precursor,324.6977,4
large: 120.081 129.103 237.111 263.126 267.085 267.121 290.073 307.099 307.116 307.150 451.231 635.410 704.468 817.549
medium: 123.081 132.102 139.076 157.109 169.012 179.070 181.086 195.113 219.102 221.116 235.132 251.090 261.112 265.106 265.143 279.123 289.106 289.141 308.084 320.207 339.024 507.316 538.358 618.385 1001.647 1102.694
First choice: RPKRPPLREF
ID confidence: probable, 90%
Molecular formula: C59H98N20O13
Calculated mass: 1294.7622 Da
Share of listed intensity explained: 19%
Bonds covered: 4 of 9
Protein: Disco-interacting protein 2 homolog C (DIP2C, Q9Y2E4)
Residues: 267-276
Observed mass: 1294.762 Da
Residues the ladder does not order: R1-R4, P6-L7, E9-F10
Identified fragments:
ion	m/z
imm(F)	120.08
b(5)	635.41
y(3)	451.23
b(5)-NH3	618.39
b(4)	538.36
b(8)	1001.65

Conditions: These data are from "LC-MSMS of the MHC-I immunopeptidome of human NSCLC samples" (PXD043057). The sample under study is from Homo sapiens. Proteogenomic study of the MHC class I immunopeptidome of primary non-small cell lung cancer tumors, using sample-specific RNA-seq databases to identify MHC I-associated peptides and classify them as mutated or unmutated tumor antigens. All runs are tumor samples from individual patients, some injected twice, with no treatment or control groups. Experimental condition: material: lung tumor tissue; clinical group: non-small cell lung carcinoma; extract: MHC class I immunoprecipitation (W6/32), eluted peptides. Proteolytic digestion was not part of the sample preparation. The instrument was orbitrap.